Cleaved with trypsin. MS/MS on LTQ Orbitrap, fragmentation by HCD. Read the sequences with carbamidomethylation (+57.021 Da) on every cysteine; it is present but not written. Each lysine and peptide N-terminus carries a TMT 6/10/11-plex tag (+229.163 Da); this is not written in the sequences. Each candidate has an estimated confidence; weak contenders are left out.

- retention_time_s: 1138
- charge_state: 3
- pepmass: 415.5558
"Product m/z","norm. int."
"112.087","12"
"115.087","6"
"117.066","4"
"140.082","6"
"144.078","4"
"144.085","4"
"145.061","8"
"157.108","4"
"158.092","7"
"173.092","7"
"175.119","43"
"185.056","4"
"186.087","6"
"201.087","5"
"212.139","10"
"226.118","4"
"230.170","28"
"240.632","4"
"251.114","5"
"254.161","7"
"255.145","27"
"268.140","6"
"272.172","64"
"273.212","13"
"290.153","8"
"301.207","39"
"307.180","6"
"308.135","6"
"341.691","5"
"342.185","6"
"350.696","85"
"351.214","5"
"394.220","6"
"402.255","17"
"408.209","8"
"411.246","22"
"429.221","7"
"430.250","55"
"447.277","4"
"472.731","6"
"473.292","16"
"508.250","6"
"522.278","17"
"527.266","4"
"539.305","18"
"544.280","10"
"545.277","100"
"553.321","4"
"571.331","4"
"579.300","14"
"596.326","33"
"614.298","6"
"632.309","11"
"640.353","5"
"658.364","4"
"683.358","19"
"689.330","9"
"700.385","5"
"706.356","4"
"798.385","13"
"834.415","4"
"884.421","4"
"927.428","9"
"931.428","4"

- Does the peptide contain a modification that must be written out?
  Modifications to report: none.

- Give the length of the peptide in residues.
  The peptide has 9 residues.

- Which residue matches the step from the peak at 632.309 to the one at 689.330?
  Gap 57.021: glycine (G), residue mass 57.021.

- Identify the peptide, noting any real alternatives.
  AEDSGQRPR [0.99]

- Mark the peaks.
  175.119 is y1 +R, 272.172 is y2 +P, 307.180 is y5^2 +GQR, 700.385 is y6 +S, 350.696 is y6^2, 408.209 is y7^2 +D, 472.731 is y8^2 +E, 301.207 is b1 +A, 430.250 is b2 +E, 545.277 is b3 +D, 632.309 is b4 +S, 689.330 is b5 +G, 157.108 is y1-18, 158.092 is y1-17, 254.161 is y2-18, 255.145 is y2-17, 411.246 is y3-17, 539.305 is y4-17, 596.326 is y5-17, 683.358 is y6-17, 341.691 is y6-18^2, 342.185 is y6-17^2, 798.385 is y7-17, 927.428 is y8-17, 527.266 is b3-18, 614.298 is b4-18, 273.212 is a1, 402.255 is a2, 117.066 is internal SG-28, 145.061 is internal SG, 186.087 is internal GQ, 429.221 is internal SGQR, 112.087 is imm R-17, 230.170 is whole tag

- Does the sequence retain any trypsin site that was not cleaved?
  Missed cleavages: none.

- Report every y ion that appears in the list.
  y1, y2, y5, y6, y7 and y8.